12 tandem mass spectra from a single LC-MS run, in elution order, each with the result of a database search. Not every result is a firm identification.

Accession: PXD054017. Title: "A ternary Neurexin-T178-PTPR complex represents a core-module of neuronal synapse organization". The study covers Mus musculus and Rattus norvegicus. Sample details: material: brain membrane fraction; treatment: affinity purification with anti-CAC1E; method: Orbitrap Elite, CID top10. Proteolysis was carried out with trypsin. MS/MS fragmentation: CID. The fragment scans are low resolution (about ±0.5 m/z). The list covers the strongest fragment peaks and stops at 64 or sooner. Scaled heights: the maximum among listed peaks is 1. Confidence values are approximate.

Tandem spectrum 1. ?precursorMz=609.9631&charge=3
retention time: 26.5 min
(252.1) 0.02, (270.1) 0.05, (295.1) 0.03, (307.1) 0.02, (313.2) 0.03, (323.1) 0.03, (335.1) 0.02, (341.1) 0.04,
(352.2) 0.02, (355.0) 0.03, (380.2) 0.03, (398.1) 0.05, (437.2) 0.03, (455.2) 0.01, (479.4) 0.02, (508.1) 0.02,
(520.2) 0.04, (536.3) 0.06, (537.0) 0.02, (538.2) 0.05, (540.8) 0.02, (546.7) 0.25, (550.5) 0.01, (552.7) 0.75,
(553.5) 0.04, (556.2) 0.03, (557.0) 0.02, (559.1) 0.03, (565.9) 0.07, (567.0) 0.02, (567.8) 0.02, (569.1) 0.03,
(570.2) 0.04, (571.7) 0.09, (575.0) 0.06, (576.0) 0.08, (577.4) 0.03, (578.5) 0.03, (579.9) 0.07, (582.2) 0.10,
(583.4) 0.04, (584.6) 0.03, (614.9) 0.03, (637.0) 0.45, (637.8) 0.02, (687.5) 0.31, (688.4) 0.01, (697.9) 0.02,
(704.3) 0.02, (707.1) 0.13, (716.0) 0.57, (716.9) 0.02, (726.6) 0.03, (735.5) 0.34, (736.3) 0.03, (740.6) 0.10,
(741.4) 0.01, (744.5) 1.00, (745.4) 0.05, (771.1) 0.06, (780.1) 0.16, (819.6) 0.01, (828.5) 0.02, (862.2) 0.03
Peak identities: y12^2 (536.3), y13^2 (579.9), y15^2 (637.0), y16^2 (687.5), y17^2 (716.0), y18^2 (744.5), y19^2 (780.1), y20^2 (828.5), y20^3 (552.7), y21^3 (571.7), b3 (270.1), b4 (341.1), b5 (398.1), b7 (556.2), y17-H2O^2 (707.1), y18-H2O^2 (735.5), b3-H2O (252.1), b4-H2O (323.1), b5-H2O (380.2), y20-H2O^3 or y5 (546.7)
Candidate sequences:
- DGPAGGTGGSGGPGGSLGSR[Methyl]GR (70%)
- DGPAGGTGGSGGPGGSLGSRGR[Methyl] (5%)

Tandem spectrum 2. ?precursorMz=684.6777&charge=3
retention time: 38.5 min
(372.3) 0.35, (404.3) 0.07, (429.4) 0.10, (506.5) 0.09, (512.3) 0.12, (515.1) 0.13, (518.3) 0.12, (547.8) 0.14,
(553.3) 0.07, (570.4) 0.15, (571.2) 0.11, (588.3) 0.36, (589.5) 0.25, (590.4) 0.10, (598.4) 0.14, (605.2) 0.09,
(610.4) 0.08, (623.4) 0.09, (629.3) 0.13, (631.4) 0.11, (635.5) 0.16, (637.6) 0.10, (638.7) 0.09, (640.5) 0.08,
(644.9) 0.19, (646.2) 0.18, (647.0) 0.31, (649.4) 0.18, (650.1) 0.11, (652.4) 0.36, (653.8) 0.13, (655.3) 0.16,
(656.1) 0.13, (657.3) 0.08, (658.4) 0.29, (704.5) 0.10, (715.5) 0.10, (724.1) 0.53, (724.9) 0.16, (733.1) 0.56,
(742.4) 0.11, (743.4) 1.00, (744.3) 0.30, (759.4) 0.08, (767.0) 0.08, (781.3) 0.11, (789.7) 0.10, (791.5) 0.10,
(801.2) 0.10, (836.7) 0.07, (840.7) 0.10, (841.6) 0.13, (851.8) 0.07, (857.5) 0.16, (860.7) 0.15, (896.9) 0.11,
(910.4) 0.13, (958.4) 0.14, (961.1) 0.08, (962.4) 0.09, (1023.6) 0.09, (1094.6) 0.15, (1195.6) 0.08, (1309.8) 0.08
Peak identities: y4 (404.3), y5 (518.3), y7 (743.4), y7^2 (372.3), y8 (857.5), y8^2 (429.4), y9 (958.4), y15^2 (733.1), y17^2 (840.7), b6 (588.3), b8 (742.4), b10 (910.4), b11 (1023.6), b11^2 (512.3), b12 (1094.6), b12^2 (547.8), b13 (1195.6), b14 (1309.8), b14^2 (655.3), b18^2 (860.7), y6-NH3 (629.3), y10-H2O^2 (506.5), y15-H2O^2 (724.1), y20-H2O^2 (961.1), b6-H2O (570.4), b13^2 or y12-H2O^2 (598.4), y7 13C (744.3)
Candidate sequences:
- IGN[Deamidated]STNPGPALATNPQNAASR (90%)
Modifications: deamidation on N3; Mass error: +3.9 ppm; Bonds covered: 11 of 20; Stretches of unproven order: I1-S4, T5-N6, P7-G8, P9-A10, P15-Q16, A19-R21

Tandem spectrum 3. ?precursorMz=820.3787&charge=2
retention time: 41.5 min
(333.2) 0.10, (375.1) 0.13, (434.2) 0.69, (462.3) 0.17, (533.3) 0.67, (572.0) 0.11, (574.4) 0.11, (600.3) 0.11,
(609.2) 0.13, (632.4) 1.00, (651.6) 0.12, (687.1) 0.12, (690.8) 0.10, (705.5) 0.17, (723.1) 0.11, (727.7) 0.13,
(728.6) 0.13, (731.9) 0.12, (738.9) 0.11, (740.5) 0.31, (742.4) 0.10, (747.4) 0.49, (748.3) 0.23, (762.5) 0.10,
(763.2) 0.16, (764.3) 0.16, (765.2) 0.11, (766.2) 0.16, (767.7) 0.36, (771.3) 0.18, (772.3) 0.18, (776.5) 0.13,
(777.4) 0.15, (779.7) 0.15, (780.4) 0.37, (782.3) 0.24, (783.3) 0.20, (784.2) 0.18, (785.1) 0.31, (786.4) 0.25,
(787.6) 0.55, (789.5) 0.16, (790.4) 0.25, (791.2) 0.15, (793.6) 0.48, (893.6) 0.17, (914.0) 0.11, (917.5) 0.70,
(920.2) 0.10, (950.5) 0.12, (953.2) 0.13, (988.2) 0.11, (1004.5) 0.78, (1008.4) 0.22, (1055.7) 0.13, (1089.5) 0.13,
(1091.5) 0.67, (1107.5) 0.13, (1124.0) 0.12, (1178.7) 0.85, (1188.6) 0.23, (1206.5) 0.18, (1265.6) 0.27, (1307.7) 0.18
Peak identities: y3 (333.2), y4 (434.2), y5 (533.3), y6 (632.4), y7 (747.4), y9 (917.5), y10 (1004.5), y11 (1091.5), y12 (1178.7), y13 (1265.6), y14^2 (690.8), b4 (375.1), b5 (462.3), b8 (723.1), b11 (1008.4), b12 (1107.5), b13 (1206.5), b14 (1307.7), b12-H2O (1089.5), b13-H2O (1188.6), y7 13C (748.3)
Candidate sequences:
- SGDN[Deamidated]SSSSLGDVVTGTR (95%)
Modifications: deamidation on N4; Mass error: +5.8 ppm; Bonds covered: 11 of 16; Stretches of unproven order: S1-D3, L9-G10, G15-R17

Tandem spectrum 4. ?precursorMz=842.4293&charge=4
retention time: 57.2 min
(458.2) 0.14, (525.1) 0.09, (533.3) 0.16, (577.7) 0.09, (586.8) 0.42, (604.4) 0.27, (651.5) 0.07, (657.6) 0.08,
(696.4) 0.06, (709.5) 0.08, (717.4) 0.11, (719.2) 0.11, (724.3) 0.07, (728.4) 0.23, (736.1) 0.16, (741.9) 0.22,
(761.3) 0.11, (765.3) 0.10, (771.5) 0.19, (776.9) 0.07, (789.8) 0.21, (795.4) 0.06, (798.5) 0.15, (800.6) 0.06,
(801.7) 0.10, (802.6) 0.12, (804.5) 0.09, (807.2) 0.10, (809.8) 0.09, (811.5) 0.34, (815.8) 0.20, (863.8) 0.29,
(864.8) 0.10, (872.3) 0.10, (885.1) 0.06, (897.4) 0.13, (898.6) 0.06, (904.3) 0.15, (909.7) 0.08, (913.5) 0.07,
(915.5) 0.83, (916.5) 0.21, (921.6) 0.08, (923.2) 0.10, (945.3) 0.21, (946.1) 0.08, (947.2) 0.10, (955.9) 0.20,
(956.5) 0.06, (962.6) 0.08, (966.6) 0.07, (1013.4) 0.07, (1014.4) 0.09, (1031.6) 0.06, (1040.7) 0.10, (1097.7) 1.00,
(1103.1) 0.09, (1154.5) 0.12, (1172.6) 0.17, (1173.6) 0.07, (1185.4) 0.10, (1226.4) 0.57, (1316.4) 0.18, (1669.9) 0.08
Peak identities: y4 (533.3), y5 (604.4), y6 (717.4), y8 (915.5), y10 (1172.6), y10^2 (586.8), y13^2 (728.4), y28^3 (966.6), b6 (696.4), b7 (795.4), b14^2 (736.1), b15^2 (771.5), b16 (1669.9), b17^2 (863.8), b19^2 (955.9), b22^2 (1097.7), b24^2 (1226.4), y7-H2O (800.6), y8-H2O (897.4), b19-H2O^2 (947.2), b26-H2O^2 (1316.4), y8 13C (916.5), y10 13C (1173.6)
Candidate sequences:
- LENLLLVQHQPGGAAQGPSPADPC[Carbamidomethyl]PTLAC[Carbamidomethyl]PTR with an M+1 precursor (90%)
Modifications: carbamidomethylation on C24 and carbamidomethylation on C29; Bonds covered: 13 of 31; Taxon: Mus musculus; Stretches of unproven order: L1-L4, Q8-A14, P18-S19, P20-D22, P23-C24, P25-T26, C29-R32

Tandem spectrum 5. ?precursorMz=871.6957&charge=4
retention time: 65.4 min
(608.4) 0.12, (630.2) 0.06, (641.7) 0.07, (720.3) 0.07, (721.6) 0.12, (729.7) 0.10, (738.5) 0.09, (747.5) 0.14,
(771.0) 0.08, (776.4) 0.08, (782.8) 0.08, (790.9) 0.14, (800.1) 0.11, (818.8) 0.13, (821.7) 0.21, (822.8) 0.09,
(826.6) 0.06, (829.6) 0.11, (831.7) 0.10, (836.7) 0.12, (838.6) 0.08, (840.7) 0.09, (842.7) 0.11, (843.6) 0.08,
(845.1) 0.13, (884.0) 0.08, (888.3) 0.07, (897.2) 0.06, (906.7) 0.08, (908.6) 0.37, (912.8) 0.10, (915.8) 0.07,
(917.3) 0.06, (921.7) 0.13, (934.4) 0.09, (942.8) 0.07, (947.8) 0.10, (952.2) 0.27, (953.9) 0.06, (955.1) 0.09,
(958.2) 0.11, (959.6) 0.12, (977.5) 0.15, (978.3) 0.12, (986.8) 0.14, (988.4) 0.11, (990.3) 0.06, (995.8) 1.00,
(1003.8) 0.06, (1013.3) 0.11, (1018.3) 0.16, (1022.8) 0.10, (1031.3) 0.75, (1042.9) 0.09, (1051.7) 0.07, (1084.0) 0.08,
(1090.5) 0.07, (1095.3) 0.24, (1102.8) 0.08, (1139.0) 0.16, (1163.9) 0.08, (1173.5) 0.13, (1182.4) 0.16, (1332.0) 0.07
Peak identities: y6 (608.4), y7 (721.6), y9 (921.7), y17^2 (908.6), y18^2 (952.2), y19^2 (995.8), y20^2 (1031.3), y21^2 (1095.3), y22^2 (1139.0), y23^2 (1182.4), y26^2 (1332.0), y30^3 (1018.3), b10 (934.4), b17^2 (790.9), b20-H2O^2 (912.8)
Candidate sequences:
- AATSTSSSQLSVSSQASSSSTQLQLHSLLSSISSK with an M+1 precursor (98%)
Modifications: none; Bonds covered: 13 of 34; Taxon: Mus musculus; Stretches of unproven order: A1-T5, S6-Q9, S11-V12, S19-H26, S27-L28, S30-K35

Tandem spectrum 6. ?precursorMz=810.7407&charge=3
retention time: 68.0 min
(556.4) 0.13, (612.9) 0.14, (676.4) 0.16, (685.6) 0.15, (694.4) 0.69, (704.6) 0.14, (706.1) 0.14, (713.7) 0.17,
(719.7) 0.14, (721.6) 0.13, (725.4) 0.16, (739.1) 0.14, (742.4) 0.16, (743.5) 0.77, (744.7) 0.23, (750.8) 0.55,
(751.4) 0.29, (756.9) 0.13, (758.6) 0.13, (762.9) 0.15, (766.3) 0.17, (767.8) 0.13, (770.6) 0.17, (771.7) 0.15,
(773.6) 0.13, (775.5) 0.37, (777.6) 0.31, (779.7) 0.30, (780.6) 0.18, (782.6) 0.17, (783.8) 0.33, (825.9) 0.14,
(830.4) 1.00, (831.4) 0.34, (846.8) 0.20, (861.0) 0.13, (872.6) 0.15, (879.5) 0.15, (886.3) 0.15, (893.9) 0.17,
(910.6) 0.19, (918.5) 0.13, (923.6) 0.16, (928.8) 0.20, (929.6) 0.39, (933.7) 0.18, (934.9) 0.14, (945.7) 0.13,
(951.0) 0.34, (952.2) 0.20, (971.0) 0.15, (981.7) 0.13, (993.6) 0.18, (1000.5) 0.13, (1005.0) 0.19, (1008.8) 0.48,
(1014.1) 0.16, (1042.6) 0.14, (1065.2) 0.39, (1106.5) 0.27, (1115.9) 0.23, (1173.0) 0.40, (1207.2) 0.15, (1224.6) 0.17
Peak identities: y6 (743.5), y7 (830.4), y8 (929.6), y9 (1042.6), b11 (1224.6), b11^2 (612.9), b12^2 (694.4), b13^2 (750.8), b4 or b10^2 (556.4), y6 13C (744.7), y7 13C (831.4)
Candidate sequences:
- TFC[Carbamidomethyl]FANNGQALYLVSPTEIQR with an M+1 precursor (90%)
Modifications: carbamidomethylation on C3; Bonds covered: 5 of 20; Taxon: Mus musculus; Stretches of unproven order: T1-L11, P16-R21

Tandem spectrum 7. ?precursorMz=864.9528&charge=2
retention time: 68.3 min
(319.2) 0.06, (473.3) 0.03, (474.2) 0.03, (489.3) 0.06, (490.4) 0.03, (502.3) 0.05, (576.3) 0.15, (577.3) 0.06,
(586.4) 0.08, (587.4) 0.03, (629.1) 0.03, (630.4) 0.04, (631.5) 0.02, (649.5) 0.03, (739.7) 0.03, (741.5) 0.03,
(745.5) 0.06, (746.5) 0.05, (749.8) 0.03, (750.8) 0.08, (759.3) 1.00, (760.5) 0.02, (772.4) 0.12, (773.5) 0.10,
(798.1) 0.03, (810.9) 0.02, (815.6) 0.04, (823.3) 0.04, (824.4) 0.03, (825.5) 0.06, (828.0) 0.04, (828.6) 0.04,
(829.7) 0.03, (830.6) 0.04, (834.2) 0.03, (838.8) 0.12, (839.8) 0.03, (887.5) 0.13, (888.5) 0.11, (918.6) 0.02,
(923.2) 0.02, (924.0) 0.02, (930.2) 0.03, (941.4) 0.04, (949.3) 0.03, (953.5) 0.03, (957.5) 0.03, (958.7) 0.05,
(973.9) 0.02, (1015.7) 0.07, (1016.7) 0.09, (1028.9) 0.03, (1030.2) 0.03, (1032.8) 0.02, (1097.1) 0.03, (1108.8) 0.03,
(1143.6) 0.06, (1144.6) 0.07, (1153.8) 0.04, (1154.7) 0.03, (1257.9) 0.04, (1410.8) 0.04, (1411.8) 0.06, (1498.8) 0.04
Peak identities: y3 (319.2), y5 (489.3), y6 (576.3), y8 (772.4), y9 (887.5), y10 (1015.7), y11 (1143.6), y14^2 (759.3), b4 (473.3), b5 (586.4), b8 (957.5), b13 (1410.8), y14-H2O (1498.8), b7-NH3 (825.5), y6 13C (577.3), b5 13C (587.4)
Candidate sequences:
- [Formyl]-ALPYLQQDPVSGLSGR (85%)
Modifications: formylation on the N-terminus; Mass error: +3.9 ppm; Bonds covered: 9 of 15; Stretches of unproven order: A1-L2, P3-Y4, P9-V10, G12-L13, S14-R16

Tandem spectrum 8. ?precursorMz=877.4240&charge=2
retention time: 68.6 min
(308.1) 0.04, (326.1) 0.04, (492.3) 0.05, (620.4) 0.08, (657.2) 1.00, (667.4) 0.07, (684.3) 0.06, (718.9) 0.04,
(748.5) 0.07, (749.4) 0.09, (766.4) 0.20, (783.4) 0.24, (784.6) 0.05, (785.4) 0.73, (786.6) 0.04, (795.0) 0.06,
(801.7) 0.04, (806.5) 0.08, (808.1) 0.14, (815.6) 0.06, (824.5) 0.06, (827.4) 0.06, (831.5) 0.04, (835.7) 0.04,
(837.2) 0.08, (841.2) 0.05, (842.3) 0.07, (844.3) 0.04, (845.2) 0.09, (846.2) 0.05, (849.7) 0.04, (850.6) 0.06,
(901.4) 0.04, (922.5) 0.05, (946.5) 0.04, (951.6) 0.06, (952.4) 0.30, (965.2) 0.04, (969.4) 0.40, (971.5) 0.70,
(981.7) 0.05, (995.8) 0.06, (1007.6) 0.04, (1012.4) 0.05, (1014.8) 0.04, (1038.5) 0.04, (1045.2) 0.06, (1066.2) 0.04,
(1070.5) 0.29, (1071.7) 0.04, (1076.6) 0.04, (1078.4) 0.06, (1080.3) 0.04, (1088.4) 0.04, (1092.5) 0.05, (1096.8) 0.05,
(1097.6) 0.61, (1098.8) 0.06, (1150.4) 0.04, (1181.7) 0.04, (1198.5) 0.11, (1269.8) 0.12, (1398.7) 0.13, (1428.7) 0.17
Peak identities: y2 (326.1), y5 (657.2), y6 (785.4), y7 (971.5), y8 (1070.5), y9 (1198.5), y10 (1269.8), y11 (1398.7), b7 (684.3), b8 (783.4), b9 (969.4), b10 (1097.6), b13 (1428.7), y2-H2O (308.1), b7-NH3 (667.4), b8-NH3 (766.4), b9-H2O (951.6), b9-NH3 (952.4), b8 13C (784.6), y8 13C (1071.7)
Candidate sequences:
- NAGIEAQVWKPSFC[Carbamidomethyl]F (99%)
Modifications: carbamidomethylation on C14; Mass error: +2.3 ppm; Bonds covered: 8 of 14; Termini: one end was not made by the enzyme; Stretches of unproven order: N1-I4, P11-F13, C14-F15

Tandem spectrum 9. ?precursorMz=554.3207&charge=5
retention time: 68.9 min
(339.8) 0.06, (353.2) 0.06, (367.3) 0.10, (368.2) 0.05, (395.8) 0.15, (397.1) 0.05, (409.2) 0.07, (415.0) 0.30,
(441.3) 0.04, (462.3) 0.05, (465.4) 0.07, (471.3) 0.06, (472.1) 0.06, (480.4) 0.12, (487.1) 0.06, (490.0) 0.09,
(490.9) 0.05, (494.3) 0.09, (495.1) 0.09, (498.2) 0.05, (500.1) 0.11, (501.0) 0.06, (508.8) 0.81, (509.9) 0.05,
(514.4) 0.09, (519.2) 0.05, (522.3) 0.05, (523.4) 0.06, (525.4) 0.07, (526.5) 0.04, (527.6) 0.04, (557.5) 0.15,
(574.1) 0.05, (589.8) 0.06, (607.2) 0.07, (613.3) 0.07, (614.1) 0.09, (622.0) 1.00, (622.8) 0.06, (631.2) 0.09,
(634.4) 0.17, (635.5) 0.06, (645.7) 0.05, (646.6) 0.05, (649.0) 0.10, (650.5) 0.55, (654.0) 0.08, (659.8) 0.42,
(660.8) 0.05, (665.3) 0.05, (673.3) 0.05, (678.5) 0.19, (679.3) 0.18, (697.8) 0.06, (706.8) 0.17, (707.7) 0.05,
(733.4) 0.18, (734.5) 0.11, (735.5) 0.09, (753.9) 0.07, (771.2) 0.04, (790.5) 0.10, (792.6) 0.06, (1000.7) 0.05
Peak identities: y10^2 (508.8), y12^2 (622.0), y13^2 (650.5), y14^2 (706.8), y15^3 (514.4), y19^3 (659.8), b4 (409.2), b5 (480.4), b7 (634.4), b8 (733.4), b8^2 (367.3), b9 (790.5), b9^2 (395.8), b11 (1000.7), b12^2 (557.5), b13^2 (614.1), b7 13C (635.5)
Candidate sequences:
- LPPTAPGVGPLLLQLGPEPPTPHPGVSK with an M+1 precursor (90%)
Modifications: none; Bonds covered: 12 of 27; Stretches of unproven order: L1-T4, P6-G7, P10-L11, P17-E18, P19-K28

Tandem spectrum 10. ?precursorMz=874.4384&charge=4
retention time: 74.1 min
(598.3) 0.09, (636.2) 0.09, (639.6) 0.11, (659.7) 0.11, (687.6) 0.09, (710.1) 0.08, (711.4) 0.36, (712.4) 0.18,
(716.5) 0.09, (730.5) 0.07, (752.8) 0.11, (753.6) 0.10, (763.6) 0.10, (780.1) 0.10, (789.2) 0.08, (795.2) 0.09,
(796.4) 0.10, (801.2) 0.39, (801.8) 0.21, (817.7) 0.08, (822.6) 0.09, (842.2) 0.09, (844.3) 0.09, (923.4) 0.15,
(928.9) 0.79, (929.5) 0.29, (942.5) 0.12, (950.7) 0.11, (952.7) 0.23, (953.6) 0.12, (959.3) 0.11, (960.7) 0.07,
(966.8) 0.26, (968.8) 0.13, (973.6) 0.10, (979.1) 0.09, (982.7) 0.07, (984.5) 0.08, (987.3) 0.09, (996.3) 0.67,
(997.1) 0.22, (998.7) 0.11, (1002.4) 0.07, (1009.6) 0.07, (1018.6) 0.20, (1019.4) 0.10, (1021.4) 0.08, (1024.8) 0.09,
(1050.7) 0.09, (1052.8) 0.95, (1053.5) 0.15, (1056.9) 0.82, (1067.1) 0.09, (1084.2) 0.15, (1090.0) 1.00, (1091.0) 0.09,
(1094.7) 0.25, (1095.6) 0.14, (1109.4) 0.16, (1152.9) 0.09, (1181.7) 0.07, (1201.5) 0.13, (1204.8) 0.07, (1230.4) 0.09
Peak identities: y10 (1204.8), y13^2 (730.5), y17^2 (952.7), y18^2 (996.3), y19^2 (1052.8), y21^2 (1152.9), y22^3 (801.2), y27^3 (928.9), y30^3 (1056.9), b5 (598.3), b6 (711.4), b29^3 (1021.4), b16^2 or y7-NH3 (796.4), b20^2 or y29^3 (1018.6), b22^2 or y31^3 (1090.0), b6 13C (712.4)
Candidate sequences:
- DLVNRLPGGN[Deamidated]GPSILSDETVAAIC[Carbamidomethyl]C[Carbamidomethyl]ALHEVTSK (65%)
- DLVN[Deamidated]RLPGGNGPSILSDETVAAIC[Carbamidomethyl]C[Carbamidomethyl]ALHEVTSK (15%)

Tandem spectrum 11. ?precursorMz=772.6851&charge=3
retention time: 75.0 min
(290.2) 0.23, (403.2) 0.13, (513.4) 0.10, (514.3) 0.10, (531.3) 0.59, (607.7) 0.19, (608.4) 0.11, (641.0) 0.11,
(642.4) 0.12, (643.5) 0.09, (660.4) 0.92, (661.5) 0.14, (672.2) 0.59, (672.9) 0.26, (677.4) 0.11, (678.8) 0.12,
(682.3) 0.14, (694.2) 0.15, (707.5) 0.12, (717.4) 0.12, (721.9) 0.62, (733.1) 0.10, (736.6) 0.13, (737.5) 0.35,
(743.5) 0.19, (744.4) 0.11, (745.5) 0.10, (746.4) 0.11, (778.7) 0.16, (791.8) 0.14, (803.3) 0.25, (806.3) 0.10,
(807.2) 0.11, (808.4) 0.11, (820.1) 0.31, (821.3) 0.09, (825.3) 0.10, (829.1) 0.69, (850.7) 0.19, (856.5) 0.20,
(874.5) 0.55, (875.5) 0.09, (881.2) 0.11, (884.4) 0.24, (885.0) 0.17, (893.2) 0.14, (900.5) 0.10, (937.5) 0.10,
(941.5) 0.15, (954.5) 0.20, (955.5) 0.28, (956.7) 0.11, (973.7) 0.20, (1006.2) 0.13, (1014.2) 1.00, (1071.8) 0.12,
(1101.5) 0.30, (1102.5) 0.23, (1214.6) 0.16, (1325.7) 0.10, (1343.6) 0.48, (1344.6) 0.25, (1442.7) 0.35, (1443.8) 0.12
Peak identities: y2 (290.2), y3 (403.2), y5 (660.4), y7 (874.5), y8 (973.7), y11^2 (682.3), y12^2 (746.4), b6 (694.2), b7 (825.3), b8 (954.5), b9 (1101.5), b10 (1214.6), b11 (1343.6), b11^2 (672.2), b12 (1442.7), b12^2 (721.9), b13^2 (778.7), b14^2 (829.1), b17^2 (1014.2), b18^2 (1071.8), y5-H2O (642.4), y6-H2O (743.5), y12-H2O^2 (737.5), b5-NH3 (514.3), b6-NH3 (677.4), b7-NH3 (808.4), b14-H2O^2 (820.1), y4-H2O or b5-H2O (513.4), b5 or y4 (531.3), y5 13C (661.5), y7 13C (875.5), b9 13C (1102.5), b11 13C (1344.6), b12 13C (1443.8)
Candidate sequences:
- N[Deamidated]GDENYMEFLEVLTEQLDR (90%)
- NGDEN[Deamidated]YMEFLEVLTEQLDR (5%)
Modifications: deamidation on N1; Mass error: +3.1 ppm; Bonds covered: 12 of 18; Stretches of unproven order: N1-Y6, E15-Q16

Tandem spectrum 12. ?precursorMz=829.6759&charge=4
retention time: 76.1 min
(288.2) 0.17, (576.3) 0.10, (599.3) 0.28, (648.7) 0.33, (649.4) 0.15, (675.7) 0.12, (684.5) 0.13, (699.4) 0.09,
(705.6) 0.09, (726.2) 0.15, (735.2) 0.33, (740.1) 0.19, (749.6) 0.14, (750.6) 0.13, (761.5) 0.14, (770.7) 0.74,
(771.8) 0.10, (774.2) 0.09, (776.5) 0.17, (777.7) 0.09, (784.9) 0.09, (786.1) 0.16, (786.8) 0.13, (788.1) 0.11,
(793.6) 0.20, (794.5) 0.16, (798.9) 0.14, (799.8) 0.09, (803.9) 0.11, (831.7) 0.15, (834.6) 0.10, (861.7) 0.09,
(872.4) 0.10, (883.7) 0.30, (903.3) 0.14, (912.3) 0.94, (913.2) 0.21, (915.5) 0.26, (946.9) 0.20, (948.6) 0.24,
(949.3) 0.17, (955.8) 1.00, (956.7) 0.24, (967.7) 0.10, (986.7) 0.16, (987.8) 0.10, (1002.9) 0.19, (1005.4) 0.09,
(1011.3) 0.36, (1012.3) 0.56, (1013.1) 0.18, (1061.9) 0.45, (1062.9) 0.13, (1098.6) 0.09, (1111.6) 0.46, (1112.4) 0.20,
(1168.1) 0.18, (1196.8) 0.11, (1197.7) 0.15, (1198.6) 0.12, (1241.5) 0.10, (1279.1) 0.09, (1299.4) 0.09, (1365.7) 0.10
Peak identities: y2 (288.2), y11^2 (649.4), y16^2 (883.7), y17^2 (912.3), y18^2 (955.8), y19^2 (1012.3), y20^2 (1061.9), y21^2 (1111.6), y22^2 (1168.1), y23^2 (1241.5), y24^2 (1299.4), y27^3 (986.7), b15^2 (831.7)
Candidate sequences:
- NGWNVM[Oxidation]DFIVVLSGILATAGTHFN[Deamidated]THVDLR with an M+1 precursor (85%)
Modifications: oxidation on M6 and deamidation on N24; Bonds covered: 13 of 29; Stretches of unproven order: N1-W3, N4-M6, L16-A19, G20-D28, L29-R30